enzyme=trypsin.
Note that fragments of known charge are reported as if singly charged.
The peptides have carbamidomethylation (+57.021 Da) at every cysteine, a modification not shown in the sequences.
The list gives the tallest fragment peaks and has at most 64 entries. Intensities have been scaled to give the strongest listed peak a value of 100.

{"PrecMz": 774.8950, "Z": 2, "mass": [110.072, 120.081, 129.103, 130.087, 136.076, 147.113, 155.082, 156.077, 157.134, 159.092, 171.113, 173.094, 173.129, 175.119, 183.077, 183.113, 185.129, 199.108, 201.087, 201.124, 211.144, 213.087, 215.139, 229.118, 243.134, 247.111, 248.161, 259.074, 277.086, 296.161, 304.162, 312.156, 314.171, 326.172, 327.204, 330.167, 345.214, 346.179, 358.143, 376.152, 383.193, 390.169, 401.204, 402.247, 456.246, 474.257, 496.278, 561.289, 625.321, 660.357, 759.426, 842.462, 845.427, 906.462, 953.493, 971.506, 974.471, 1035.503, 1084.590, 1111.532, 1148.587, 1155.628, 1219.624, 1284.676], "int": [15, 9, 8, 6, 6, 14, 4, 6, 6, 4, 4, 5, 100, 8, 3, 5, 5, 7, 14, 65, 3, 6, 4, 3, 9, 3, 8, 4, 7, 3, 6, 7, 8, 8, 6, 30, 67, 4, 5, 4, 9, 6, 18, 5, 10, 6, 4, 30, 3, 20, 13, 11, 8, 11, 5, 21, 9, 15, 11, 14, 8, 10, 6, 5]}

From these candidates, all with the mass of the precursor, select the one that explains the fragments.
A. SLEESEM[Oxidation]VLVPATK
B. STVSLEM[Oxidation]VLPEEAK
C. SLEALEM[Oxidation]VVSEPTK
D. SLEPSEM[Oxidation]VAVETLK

SLEALEM[Oxidation]VVSEPTK, choice C. The b and y ions that match come to 5 for A, 1 for B, 14 for C and 4 for D.

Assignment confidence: secure
Marked peaks:
mz,ion
147.113,y1+
248.161,y2+
345.214,y3+
474.257,y4+
561.289,y5+
660.357,y6+
759.426,y7+
906.462,y8+
1035.503,y9+
1148.587,y10+
1219.624,y11+
201.124,b2+
330.167,b3+
401.204,b4+
129.103,y1-H2O+
130.087,y1-NH3+
327.204,y3-H2O+
456.246,y4-H2O+
842.462,y8-CH4SO+
971.506,y9-CH4SO+
1084.590,y10-CH4SO+
1155.628,y11-CH4SO+
1284.676,y12-CH4SO+
183.113,b2-H2O+
312.156,b3-H2O+
383.193,b4-H2O+
496.278,b5-H2O+
625.321,b6-H2O+
173.129,a2+
157.134,AL-CO internal
171.113,PT-CO internal
183.077,EA-H2O internal
185.129,AL internal
199.108,PT internal
201.087,EA internal
215.139,LE-CO internal
243.134,LE internal
247.111,M[Oxidation]V internal
259.074,EM[Oxidation]-H2O internal
277.086,EM[Oxidation] internal
296.161,LEA-H2O internal
314.171,LEA internal
346.179,M[Oxidation]VV internal
358.143,EM[Oxidation]V-H2O internal
376.152,EM[Oxidation]V internal
390.169,LEM[Oxidation] internal